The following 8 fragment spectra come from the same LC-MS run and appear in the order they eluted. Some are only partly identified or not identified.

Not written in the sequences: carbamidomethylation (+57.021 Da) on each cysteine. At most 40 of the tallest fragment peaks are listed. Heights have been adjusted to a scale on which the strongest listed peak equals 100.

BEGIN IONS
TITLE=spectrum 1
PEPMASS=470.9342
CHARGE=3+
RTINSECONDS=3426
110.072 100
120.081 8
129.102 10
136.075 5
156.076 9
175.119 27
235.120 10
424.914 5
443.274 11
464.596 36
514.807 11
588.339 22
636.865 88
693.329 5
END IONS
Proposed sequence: HPFMIERPVKR as its M+1 isotope
Confidence: good
Intensity explained: 88% | Order not shown by the fragments: M4-K10
Fragment assignments: 110.072 = imm(H), 120.081 = imm(F), 175.119 = y1, 235.120 = b2, 424.914 = y10+++, 464.596 = parent-H2O+++, 514.807 = y8++, 588.339 = y9++, 636.865 = y10++

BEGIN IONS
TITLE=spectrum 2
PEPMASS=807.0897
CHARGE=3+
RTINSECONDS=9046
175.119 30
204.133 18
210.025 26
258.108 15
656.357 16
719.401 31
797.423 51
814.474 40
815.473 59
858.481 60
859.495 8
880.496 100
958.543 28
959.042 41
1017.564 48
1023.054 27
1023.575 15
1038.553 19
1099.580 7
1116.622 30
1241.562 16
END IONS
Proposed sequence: MNQESISQSIAIVHPITLSHGR as its M+1 isotope
Confidence: fair
Next best: M(ox)NLESISQSIAIVHPITLSHGR - speculative
The evidence is split between these peptides.
Fragment assignments for the leading candidate: 175.119 = y1, 258.108 = QE internal, 858.481 = y16++, 880.496 = y8, 958.543 = y18++, 959.042 = y18++ 13C, 1017.564 = y9, 1023.054 = y19++, 1099.580 = y10-NH3, 1116.622 = y10

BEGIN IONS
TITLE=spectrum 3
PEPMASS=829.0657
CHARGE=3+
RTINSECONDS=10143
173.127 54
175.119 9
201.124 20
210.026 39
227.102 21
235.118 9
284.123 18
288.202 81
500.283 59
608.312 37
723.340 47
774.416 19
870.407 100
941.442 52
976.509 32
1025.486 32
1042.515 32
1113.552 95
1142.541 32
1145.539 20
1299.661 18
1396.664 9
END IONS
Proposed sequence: TVQDIAREEAPEGFAFDYAGAAR as its M+1 isotope
Confidence: good
Intensity explained: 69% | Order not shown by the fragments: T1-V2, Q3-E9, P11-E12, Y18-A22
Fragment assignments: 173.127 = a2, 175.119 = y1, 201.124 = b2, 227.102 = PE internal, 284.123 = PEG internal, 608.312 = y6, 723.340 = y7, 870.407 = y8, 941.442 = y9, 1025.486 = b9-NH3, 1042.515 = b9, 1113.552 = b10, 1142.541 = y21++, 1145.539 = y11, 1396.664 = b13

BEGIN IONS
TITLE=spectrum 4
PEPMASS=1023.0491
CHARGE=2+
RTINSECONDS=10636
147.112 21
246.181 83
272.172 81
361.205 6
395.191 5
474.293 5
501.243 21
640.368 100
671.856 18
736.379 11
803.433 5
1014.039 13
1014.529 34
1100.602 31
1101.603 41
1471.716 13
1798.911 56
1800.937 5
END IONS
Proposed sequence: RQTDELTGLTNIEVLDVK as its M+1 isotope
Confidence: good
Intensity explained: 51% | Order not shown by the fragments: R1-D4, E5-L9, T10-I12
Fragment assignments: 147.112 = y1, 246.181 = y2, 361.205 = y3, 474.293 = y4, 501.243 = b4, 671.856 = b12++, 736.379 = b13++, 1014.039 = parent-NH3++, 1014.529 = b9, 1471.716 = b13, 1798.911 = b16

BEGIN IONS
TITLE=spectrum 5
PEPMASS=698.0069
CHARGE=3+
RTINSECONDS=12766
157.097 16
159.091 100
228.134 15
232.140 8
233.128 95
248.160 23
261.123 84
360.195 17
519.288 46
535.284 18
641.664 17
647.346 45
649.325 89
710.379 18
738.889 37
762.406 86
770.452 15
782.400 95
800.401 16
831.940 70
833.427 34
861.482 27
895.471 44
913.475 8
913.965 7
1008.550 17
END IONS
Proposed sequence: GVAYDTMLESYVLNSTATR as its M+1 isotope
Confidence: good
Intensity explained: 24% | Order not shown by the fragments: G1-V2, Y4-Y11, S15-R19
Fragment assignments: 157.097 = b2, 228.134 = b3, 535.284 = y5, 649.325 = y6, 762.406 = y7, 861.482 = y8

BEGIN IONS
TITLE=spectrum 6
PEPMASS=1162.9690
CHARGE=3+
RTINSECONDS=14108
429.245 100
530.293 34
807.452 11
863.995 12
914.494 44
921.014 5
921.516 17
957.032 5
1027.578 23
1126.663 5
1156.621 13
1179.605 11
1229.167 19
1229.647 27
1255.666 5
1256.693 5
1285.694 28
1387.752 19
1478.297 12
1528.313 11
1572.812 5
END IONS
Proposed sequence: KGDDLYLRVPVGTTVIDASTQEVIGDLVTPGQK as its M+2 isotope
Confidence: tentative
Fragment assignments: 429.245 = y4, 530.293 = y5, 914.494 = y9, 1027.578 = y10, 1126.663 = y11, 1156.621 = parent-NH3+++, 1229.647 = b23++, 1256.693 = b11, 1478.297 = b28++

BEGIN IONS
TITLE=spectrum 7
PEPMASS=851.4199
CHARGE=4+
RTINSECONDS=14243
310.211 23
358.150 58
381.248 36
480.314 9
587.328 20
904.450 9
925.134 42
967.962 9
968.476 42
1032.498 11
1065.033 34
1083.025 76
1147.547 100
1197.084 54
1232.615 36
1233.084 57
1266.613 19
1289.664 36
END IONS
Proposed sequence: NGWGDVPVLAVETEGAASLHAAMQAGHSVELER as its M+1 isotope
Confidence: good
Intensity explained: 71% | Order not shown by the fragments: N1-W3, G4-V6, P7-L9, G15-R33
Fragment assignments: 310.211 = PVL internal, 358.150 = b3, 381.248 = PVLA internal, 925.134 = y27+++, 967.962 = y19++, 1032.498 = y20++, 1065.033 = b22-NH3++, 1083.025 = y21++, 1147.547 = y22++, 1197.084 = y23++, 1232.615 = y24++

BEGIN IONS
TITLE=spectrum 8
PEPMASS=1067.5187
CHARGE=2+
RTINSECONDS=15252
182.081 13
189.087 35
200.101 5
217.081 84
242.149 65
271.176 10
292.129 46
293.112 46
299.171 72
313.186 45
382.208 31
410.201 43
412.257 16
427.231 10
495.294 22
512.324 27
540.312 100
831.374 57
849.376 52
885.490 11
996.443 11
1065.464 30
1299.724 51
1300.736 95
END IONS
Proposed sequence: LQAAGVPTFCLTEFSLSEY as its M+1 isotope
Confidence: good
Intensity explained: 35% | Order not shown by the fragments: L1-Q2, A4-V6, P7-E18
Fragment assignments: 182.081 = y1, 200.101 = AAG internal, 242.149 = b2, 293.112 = y2-H2O, 299.171 = AAGV internal, 313.186 = b3, 540.312 = b6

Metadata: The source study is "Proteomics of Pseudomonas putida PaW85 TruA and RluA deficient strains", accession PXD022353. Species sampled: Pseudomonas putida KT2440. Recorded for this sample: strain: PaW85 (KT2440 isogenic); material: whole cells; genotype: rluA deletion; medium: M9 glucose + casamino acids; time: mid-log phase. Enzyme used for proteolysis: trypsin. MS instrument: LTQ Orbitrap XL.